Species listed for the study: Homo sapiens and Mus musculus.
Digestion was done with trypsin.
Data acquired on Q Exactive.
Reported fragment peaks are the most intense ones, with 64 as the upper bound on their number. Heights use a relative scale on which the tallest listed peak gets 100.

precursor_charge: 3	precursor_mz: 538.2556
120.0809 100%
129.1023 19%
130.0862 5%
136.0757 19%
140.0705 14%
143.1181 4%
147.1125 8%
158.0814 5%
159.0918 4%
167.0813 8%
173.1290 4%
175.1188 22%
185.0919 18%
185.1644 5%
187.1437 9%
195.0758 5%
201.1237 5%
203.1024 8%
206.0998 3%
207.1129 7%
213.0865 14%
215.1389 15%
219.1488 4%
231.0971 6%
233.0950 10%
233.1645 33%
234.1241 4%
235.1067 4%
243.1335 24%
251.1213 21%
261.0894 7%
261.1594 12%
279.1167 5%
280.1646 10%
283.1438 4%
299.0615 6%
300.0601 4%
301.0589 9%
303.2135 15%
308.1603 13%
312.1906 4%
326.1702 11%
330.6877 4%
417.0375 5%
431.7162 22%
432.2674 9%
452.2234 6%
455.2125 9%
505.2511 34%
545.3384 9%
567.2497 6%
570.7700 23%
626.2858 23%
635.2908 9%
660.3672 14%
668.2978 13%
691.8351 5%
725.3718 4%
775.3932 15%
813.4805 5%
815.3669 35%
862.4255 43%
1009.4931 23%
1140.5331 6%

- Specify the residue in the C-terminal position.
  That is arginine (R).

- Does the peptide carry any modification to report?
  No, none.

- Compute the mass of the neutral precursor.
  1611.745 Da, where the mass equals 3 times (m/z − 1.00728).

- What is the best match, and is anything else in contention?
  ETLEMFSDDIEKR
P(correct): 99%

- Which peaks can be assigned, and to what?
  [(175.1188, "y1"), (303.2135, "y2"), (545.3384, "y4"), (660.3672, "y5"), (330.6877, "y5++"), (775.3932, "y6"), (862.4255, "y7"), (431.7162, "y7++"), (1009.4931, "y8"), (505.2511, "y8++"), (1140.5331, "y9"), (570.7700, "y9++"), (635.2908, "y10++"), (691.8351, "y11++"), (231.0971, "b2"), (626.2858, "y10-H2O++"), (213.0865, "b2-H2O"), (326.1702, "b3-H2O"), (455.2125, "b4-H2O"), (203.1024, "a2"), (187.1437, "int. TL-CO"), (207.1129, "int. FS-CO"), (215.1389, "int. TL"), (233.0950, "int. EM-CO"), (235.1067, "int. FS"), (243.1335, "int. LE"), (251.1213, "int. MF-CO"), (261.0894, "int. EM"), (279.1167, "int. MF"), (120.0809, "imm(F)")]

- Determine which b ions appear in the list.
  b2.

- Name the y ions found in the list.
  y1, y2, y4, y5, y6, y7, y8, y9, y10 and y11.

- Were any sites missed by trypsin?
  1, located after K12.